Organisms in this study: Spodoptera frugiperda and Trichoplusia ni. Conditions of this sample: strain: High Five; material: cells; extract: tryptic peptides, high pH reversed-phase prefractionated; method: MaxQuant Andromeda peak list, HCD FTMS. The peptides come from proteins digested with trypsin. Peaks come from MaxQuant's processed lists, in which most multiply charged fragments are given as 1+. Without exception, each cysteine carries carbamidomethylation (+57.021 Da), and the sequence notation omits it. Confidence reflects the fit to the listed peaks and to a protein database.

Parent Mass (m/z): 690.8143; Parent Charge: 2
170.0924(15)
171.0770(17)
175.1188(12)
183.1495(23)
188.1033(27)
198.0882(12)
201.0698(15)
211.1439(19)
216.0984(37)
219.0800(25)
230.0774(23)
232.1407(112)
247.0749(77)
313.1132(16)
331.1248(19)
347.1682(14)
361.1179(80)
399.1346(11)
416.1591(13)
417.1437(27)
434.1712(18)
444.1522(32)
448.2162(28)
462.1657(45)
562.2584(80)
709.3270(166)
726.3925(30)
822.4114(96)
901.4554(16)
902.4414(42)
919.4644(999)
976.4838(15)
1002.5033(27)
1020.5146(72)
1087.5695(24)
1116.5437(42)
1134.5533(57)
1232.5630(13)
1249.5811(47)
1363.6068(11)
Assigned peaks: y1 (175.1188), int. PL-28 (183.1495), int. NT-28 (188.1033), int. NT-18 (198.0882), int. PL (211.1439), int. NT (216.0984), a2 (219.0800), int. DN (230.0774), y2 (232.1407), b2 (247.0749), int. DNT-18 (313.1132), int. DNT (331.1248), y3 (347.1682), b3 (361.1179), a4 (434.1712), b4-18 (444.1522), y4 (448.2162), b4 (462.1657), y5 (562.2584), y6 (709.3270), y7 (822.4114), y8-18 (901.4554), y8-17 (902.4414), y8 (919.4644), y9-18 (1002.5033), y9 (1020.5146), y10-18 (1116.5437), y10 (1134.5533), y11-17 (1232.5630), y11 (1249.5811)
Proposed peptides:
  MDNTPLFNTDGR, probability 0.99
Modified residues: none; Calculated monoisotopic mass: 1379.6140 Da; Mass error: +0.1 ppm; Backbone bonds with an ion: 11 of 11; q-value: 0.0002; Observed mass: 1379.614 Da; Residues whose order the peaks leave open: none